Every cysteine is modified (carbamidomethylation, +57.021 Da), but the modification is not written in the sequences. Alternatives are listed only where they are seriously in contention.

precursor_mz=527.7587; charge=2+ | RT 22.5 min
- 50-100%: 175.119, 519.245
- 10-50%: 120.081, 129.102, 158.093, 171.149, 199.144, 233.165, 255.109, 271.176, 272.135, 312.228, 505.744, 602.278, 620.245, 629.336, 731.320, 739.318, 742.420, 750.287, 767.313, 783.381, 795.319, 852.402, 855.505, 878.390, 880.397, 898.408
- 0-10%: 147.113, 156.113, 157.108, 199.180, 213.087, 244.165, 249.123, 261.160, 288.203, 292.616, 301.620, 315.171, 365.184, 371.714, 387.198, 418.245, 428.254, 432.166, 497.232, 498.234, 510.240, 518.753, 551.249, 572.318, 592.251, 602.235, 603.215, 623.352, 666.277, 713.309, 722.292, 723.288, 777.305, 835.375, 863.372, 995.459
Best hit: RDCSTFLR (0.99)
Modified residues: only the fixed ones | Chemical formula: C43H71N15O14S | Intensity explained: 62% | From protein: DNA-directed RNA polymerase II subunit RPB2 (POLR2B, P30876) | Species: Homo sapiens | Observed mass: 1053.503 Da | Order not shown by the fragments: S4-T5
Labelled peaks: y(1) 175.119, y(2) 288.203, y(5) 623.352, y(6) 783.381, y(7) 898.408, b(2) 272.135, b(3) 432.166, b(5) 620.245, b(6) 767.313, b(7) 880.397, y(1)-H2O 157.108, y(1)-NH3 158.093, y(2)-NH3 271.176, y(3)-NH3 418.245, b(2)-NH3 255.109, b(5)-H2O 602.235, b(5)-NH3 603.215, b(5)-H2O++ 301.620, b(6)-NH3 750.287, b(7)-NH3 863.372, a(5) 592.251, a(6) 739.318, a(7) 852.402, prec-H2O++ 518.753, prec-NH3++ 519.245, internal-FL-CO 233.165, internal-TF 249.123, internal-FL 261.160, imm F 120.081

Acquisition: Species sampled: Homo sapiens. Experimental condition: clinical group: histologically normal; time: adult; material: CD4+ T cells; extract: basic reversed-phase peptide fractionation; method: basic reversed-phase fractionation, LTQ Orbitrap Elite; fraction: 17. Digestion enzyme: trypsin. Fragmentation technique: HCD.